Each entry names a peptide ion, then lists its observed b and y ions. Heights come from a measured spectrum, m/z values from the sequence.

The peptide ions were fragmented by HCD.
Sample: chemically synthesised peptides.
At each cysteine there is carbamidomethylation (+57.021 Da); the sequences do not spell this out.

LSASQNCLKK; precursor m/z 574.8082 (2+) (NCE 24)
518.266;100 (y9++)
474.750;70 (y8++)
948.493;40 (y8)
877.456;31 (y7)
147.113;20 (y1)
201.123;18 (b2)
790.424;17 (y6)
662.365;16 (y5)
1002.504;10 (b9)
1035.525;9 (y9)
275.208;7 (y2)
439.232;7 (y7++)

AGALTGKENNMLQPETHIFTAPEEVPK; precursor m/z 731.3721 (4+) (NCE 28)
732.365;100 (y19+++)
244.166;32 (y2)
797.909;26 (y14++)
956.480;12 (b10)
1017.525;11 (y9)
200.103;10 (b3)
698.372;8 (y6)
478.743;8 (b10++)
870.457;8 (y8)
918.481;6 (y16++)
129.066;5 (b2)
870.767;5 (y23+++)
828.406;5 (b16++)
147.113;4 (y1)
313.187;4 (b4)
1130.609;4 (y10)
842.437;4 (b9)
769.409;4 (y7)
1087.520;4 (b11)
544.264;3 (b11++)
343.234;3 (y3)
684.862;3 (y12++)
414.235;2 (b5)
861.938;2 (y15++)
742.372;2 (b21+++)
634.338;2 (y11++)
349.690;2 (y6++)
837.085;1 (y22+++)
532.275;1 (y14+++)
472.277;1 (y4)
1200.604;1 (b12)
1594.811;1 (y14)

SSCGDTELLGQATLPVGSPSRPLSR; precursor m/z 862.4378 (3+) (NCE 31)
811.952;100 (y16++)
868.494;44 (y17++)
925.036;28 (y18++)
576.828;27 (y11++)
719.412;21 (y14++)
783.442;15 (y15++)
1040.081;13 (y20++)
989.558;12 (y19++)
683.894;12 (y13++)
1126.106;12 (y22++)
175.119;8 (y1)
478.767;7 (y9++)
737.241;6 (b7)
175.071;6 (b2)
507.150;6 (b5)
1097.595;6 (y21++)
633.370;6 (y12++)
472.288;5 (y4)
335.102;4 (b3)
1152.648;4 (y11)
406.741;3 (y7++)
850.325;3 (b8)
608.198;3 (b6)
450.257;2 (y8++)
392.123;2 (b4)

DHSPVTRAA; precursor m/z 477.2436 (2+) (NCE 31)
253.093;100 (b2)
614.362;92 (y6)
701.394;77 (y7)
340.125;27 (b3)
418.241;5 (y4)

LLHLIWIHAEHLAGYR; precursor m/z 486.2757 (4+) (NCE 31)
466.241;100 (y4)
527.265;81 (y9++)
572.642;63 (y14+++)
395.204;51 (y3)
364.234;42 (b3)
227.175;35 (b2)
676.847;34 (y11++)
579.325;29 (y5)
733.389;28 (y12++)
916.464;25 (y8)
458.735;24 (y8++)
583.807;21 (y10++)
351.846;18 (y9+++)
682.385;18 (b11++)
789.931;18 (y13++)
845.426;17 (y7)
716.384;15 (y6)
175.119;13 (y1)
358.696;13 (y6++)
590.402;12 (b5)
776.482;12 (b6)
613.856;11 (b10++)
477.318;11 (b4)
1053.522;11 (y9)
451.567;10 (y11+++)
290.166;9 (y5++)
526.956;8 (y13+++)
610.337;7 (y15+++)
889.566;4 (b7)
1226.704;4 (b10)
388.745;3 (b6++)
513.816;3 (b8++)
455.259;3 (b11+++)
389.540;2 (y10+++)

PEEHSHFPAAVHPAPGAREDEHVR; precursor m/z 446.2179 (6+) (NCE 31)
583.289;100 (y10++)
667.334;39 (y12++)
389.195;28 (y10+++)
618.808;23 (y11++)
552.249;21 (b10++)
516.730;17 (b9++)
445.225;16 (y12+++)
432.685;13 (b7++)
603.643;11 (y17+++)
571.292;11 (y16+++)
534.763;11 (y9++)
274.187;11 (y2)
359.151;11 (b6++)
175.119;10 (y1)
490.911;8 (y13+++)
540.289;7 (y4)
717.295;6 (b6)
411.246;6 (y3)
735.863;6 (y13++)
864.363;6 (b7)
270.648;5 (y4++)
206.127;5 (y3++)
227.103;5 (b2)
601.783;4 (b11++)
547.613;4 (y15+++)
503.241;4 (b14+++)
481.212;3 (b8++)
1103.490;3 (b10)
356.145;3 (b3)
493.204;3 (b4)
630.312;2 (b18+++)
1202.559;2 (b11)
247.106;2 (b4++)
506.252;2 (y8++)
412.874;1 (y11+++)
785.398;1 (y14++)
784.358;1 (y6)
523.934;1 (y14+++)
670.313;1 (b12++)
290.622;1 (b5++)
856.435;1 (y16++)
820.916;1 (y15++)
470.733;1 (y7++)

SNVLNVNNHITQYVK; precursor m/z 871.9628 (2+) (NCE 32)
202.082;100 (b2)
301.151;66 (b3)
1329.691;32 (y11)
1116.580;31 (y9)
638.351;26 (y5)
147.113;18 (y1)
1215.648;18 (y10)
721.891;14 (y12++)
888.494;14 (y7)
1442.775;14 (y12)
246.181;13 (y2)
1002.537;11 (y8)
409.245;11 (y3)
751.435;10 (y6)
665.349;10 (y11++)
414.235;9 (b4)
1105.575;7 (b10)
992.491;7 (b9)
537.303;6 (y4)
771.425;5 (y13++)
608.328;5 (y10++)
1334.681;5 (b12)
627.346;5 (b6)
528.278;5 (b5)
1497.745;4 (b13)
749.376;2 (b13++)

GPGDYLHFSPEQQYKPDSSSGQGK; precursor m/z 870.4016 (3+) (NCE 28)
862.390;100 (y9)
861.900;52 (y16++)
1003.964;40 (y18++)
935.434;25 (y17++)
974.437;25 (b9)
740.336;24 (b7)
818.384;23 (y15++)
728.828;19 (b13++)
1060.506;18 (y19++)
990.485;17 (y10)
810.360;16 (b14++)
705.336;15 (y13++)
887.405;14 (b8)
650.310;13 (y7)
980.447;12 (b17++)
147.113;11 (y1)
327.130;11 (b4)
204.134;10 (y2)
155.081;10 (b2)
495.746;9 (y10++)
490.193;9 (b5)
383.172;6 (y8++)

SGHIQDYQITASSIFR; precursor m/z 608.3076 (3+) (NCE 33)
781.420;100 (y7)
609.336;59 (y5)
680.373;58 (y6)
929.411;53 (b8)
638.289;36 (b6)
894.504;32 (y8)
801.353;30 (b7)
282.120;18 (b3)
522.303;18 (y4)
395.204;14 (b4)
465.209;12 (b8++)
523.262;12 (b5)
401.180;10 (b7++)
175.119;9 (y1)
435.271;7 (y3)
322.187;6 (y2)
1042.495;5 (b9)
572.275;5 (b10++)
319.648;4 (b6++)
1022.563;4 (y9)
521.751;2 (b9++)
391.214;1 (y7++)
607.794;1 (b11++)
651.310;1 (b12++)